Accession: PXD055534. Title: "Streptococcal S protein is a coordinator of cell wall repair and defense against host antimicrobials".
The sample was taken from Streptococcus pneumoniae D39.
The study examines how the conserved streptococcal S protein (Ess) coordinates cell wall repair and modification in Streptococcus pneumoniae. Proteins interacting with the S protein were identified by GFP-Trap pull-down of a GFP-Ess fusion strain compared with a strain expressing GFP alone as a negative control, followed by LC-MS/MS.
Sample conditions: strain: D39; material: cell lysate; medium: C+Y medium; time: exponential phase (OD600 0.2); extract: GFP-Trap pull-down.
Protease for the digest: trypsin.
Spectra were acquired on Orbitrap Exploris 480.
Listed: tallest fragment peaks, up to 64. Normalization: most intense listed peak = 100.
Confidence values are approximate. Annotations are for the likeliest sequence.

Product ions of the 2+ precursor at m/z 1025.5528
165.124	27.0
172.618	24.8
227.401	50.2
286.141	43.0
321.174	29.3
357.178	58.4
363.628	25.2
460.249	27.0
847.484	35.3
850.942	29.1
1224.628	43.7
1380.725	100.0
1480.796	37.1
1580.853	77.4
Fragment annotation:
b3: 286.141
b4: 357.178
y16^2: 847.484
y11: 1224.628
y13: 1380.725
y15: 1580.853
Sequence: DLGALTVGVVTRPFGFEGSK (0.90)
Elemental formula: C93H148N24O28
Mass error: +0.8 ppm
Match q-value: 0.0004
Measured neutral mass: 2049.091 Da
Order not fixed by the main ion series: D1-G3, T6-V7, G8-V9, V10-K20